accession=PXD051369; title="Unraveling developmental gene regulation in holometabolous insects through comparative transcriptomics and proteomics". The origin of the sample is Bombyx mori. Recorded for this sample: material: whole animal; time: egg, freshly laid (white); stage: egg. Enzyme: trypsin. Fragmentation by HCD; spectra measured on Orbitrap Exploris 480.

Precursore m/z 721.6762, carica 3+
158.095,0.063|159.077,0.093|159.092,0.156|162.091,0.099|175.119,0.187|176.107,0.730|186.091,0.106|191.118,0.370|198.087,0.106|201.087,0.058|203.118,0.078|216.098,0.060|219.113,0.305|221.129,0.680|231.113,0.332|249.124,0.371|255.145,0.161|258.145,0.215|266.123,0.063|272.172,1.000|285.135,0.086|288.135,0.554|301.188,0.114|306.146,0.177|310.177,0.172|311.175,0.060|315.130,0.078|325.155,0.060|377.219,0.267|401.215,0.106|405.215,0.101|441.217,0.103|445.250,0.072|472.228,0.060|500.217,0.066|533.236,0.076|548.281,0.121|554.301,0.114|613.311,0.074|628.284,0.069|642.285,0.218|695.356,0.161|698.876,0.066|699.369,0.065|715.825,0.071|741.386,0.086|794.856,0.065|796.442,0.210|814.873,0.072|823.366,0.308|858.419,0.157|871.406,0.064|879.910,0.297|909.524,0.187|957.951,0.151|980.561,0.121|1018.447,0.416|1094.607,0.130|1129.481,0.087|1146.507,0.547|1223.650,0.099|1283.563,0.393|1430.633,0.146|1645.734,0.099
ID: FTGVLGSAFHQC[+57.0215]YFFEPR (0.99)
Modifications: carbamidomethylation on C12
Elemental formula: C102H139N25O26S
Monoisotopic mass: 2162.0044 Da
Error: +1.1 ppm
Share of listed intensity explained: 71%
Cleavages seen: 15 of 17
Precursor neutral mass: 2162.007 Da
Order not shown by the fragments: F1-T2, S7-A8
Identified fragments:
y1: 175.12
y2: 272.17
y3: 401.22
y4: 548.28
y5: 695.36
y6: 858.42
y7: 1018.45
y8: 1146.51
y9: 1283.56
y9++: 642.29
y10: 1430.63
y10++: 715.83
y12++: 794.86
y13: 1645.73
y13++: 823.37
y14++: 879.91
y16++: 957.95
b2: 249.12
b3: 306.15
b4: 405.22
y1-NH3: 158.10
y2-NH3: 255.15
y8-NH3: 1129.48
b2-H2O: 231.11
b3-H2O: 288.14
a2: 221.13
a4: 377.22
int TG: 159.08
int AF-CO: 191.12
int GSA-H2O: 198.09
int GSA: 216.10
int AF: 219.11
int TGV: 258.15
int HQ: 266.12
int FH: 285.14